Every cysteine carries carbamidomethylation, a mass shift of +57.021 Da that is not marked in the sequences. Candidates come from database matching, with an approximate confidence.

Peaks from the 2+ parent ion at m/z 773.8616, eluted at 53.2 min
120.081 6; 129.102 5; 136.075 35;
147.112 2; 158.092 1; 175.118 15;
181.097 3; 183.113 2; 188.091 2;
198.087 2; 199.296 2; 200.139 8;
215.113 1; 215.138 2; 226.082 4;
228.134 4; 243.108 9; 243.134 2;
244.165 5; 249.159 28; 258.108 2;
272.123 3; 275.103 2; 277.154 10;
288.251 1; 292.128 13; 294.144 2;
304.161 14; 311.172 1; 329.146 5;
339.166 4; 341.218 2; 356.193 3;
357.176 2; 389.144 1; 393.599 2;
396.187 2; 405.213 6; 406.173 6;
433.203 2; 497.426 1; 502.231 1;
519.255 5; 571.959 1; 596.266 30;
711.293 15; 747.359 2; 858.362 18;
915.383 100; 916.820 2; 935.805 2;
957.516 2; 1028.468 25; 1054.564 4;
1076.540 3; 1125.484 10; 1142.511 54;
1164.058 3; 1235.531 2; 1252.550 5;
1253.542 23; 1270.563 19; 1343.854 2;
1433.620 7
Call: IYQNLGFDYEER [99%]
Molecular formula: C70H99N17O23
Calculated mass: 1545.7100 Da
Precursor mass error: -0.9 ppm
From protein: Prohibitin (A0A5K4FC32)
Protein's organism: Schistosoma mansoni
Order not fixed by the main ion series: none
Peak annotations: y1 (175.118) | y2 (304.161) | y3 (433.203) | y4 (596.266) | y5 (711.293) | y6 (858.362) | y7 (915.383) | y8 (1028.468) | y9 (1142.511) | y10 (1270.563) | y11 (1433.620) | b2 (277.154) | b3 (405.213) | b4 (519.255) | y1-NH3 (158.092) | y9-NH3 (1125.484) | y10-H2O (1252.550) | y10-NH3 (1253.542) | b4-NH3 (502.231) | a2 (249.159) | internal-NL-CO (200.139) | internal-QN-CO (215.113) | internal-NL (228.134) | internal-QN (243.108) | internal-YQ (292.128) | internal-QNL (356.193) | internal-YQN (406.173) | immonium F (120.081) | immonium Y (136.075)

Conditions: The sample comes from Schistosoma mansoni. The sample: material: esophageal fragment of adult worm; time: adult, 45 days after mouse infection. Digest: trypsin. MS/MS acquired on Q Exactive HF.